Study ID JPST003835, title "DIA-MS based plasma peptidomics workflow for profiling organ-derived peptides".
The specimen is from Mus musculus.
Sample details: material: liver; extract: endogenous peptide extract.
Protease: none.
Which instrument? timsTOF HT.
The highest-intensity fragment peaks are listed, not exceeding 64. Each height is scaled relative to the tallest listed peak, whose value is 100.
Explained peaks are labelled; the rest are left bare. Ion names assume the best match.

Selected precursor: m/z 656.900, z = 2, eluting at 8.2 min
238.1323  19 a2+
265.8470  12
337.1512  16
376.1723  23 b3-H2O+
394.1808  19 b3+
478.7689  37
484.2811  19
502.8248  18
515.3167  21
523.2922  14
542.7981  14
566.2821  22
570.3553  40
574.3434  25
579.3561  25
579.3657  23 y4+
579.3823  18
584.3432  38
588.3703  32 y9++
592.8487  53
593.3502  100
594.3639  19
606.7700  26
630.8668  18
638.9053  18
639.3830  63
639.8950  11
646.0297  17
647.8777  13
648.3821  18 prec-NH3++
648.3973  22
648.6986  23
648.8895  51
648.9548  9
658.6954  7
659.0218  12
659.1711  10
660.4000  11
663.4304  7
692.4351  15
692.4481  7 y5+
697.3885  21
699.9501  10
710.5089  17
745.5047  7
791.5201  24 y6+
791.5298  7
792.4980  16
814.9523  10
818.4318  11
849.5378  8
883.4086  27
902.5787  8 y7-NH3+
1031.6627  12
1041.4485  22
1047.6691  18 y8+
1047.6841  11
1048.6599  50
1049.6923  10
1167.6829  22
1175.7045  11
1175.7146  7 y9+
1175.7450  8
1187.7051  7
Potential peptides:
1. HQQKVLRLYK (0.99)
Mods: none; Monoisotopic mass: 1311.7775 Da; Bonds covered: 6 of 9; From protein: NADH dehydrogenase [ubiquinone] 1 beta subcomplex subunit 9 (Ndufb9, Q9CQJ8); Residues: 12-21; Organism: Mus musculus; Order not shown by the fragments: R7-K10